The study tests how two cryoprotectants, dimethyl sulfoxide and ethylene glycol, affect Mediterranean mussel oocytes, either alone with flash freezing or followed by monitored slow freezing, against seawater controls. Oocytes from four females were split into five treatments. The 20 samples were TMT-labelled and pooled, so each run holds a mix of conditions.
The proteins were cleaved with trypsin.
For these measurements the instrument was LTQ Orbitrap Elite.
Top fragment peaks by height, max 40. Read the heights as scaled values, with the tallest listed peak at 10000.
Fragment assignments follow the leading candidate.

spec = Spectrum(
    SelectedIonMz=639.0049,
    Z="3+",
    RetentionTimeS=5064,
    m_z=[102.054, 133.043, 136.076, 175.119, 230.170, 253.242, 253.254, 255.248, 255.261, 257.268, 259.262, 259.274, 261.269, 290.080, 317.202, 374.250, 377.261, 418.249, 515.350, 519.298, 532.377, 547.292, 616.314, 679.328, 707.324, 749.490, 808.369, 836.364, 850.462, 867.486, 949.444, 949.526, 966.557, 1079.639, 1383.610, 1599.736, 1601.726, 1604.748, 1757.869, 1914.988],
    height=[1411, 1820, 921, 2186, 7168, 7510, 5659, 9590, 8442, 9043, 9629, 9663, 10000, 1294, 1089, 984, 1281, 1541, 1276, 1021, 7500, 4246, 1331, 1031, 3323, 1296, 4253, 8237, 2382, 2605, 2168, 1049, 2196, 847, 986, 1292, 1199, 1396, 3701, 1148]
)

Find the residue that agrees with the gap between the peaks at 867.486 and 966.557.
The observed gap, 99.071, agrees with the residue mass of valine (V), 99.068.

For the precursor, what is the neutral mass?
Result 1913.993 Da; calc: (m/z − 1.00728) × 3.

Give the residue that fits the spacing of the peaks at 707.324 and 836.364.
A difference of 129.040 is observed; it matches glutamate (E), residue mass 129.043.

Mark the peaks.
175.119: y1 +R
532.377: y2 +K(+229.16)
867.486: y5 +GYD
966.557: y6 +V
1079.639: y7 +I
317.202: b1 +(+229.16)-S
418.249: b2 +T
547.292: b3 +E
707.324: b4 +C(+57.02)
836.364: b5 +E
949.444: b6 +I
515.350: y2-NH3
850.462: y5-NH3
949.526: y6-NH3
519.298: a3
679.328: a4
808.369: a5
1914.988: precursor
102.054: immonium E
133.043: immonium C(cam)
136.076: immonium Y
230.170: tag ion

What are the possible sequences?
{"(+229.16)-STEC(+57.02)EIVGYDK(+229.16)R": 0.99}

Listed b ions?
b1, b2, b3, b4, b5 and b6.

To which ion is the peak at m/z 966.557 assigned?
Identity of m/z 966.557: y6 - the last 6 residues (VGYDKR), charge 1+.

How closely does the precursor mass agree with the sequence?
Expected m/z 639.0047; deviation +0.3 ppm.

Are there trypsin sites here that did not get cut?
The enzyme failed to cut after K11, giving a count of 1.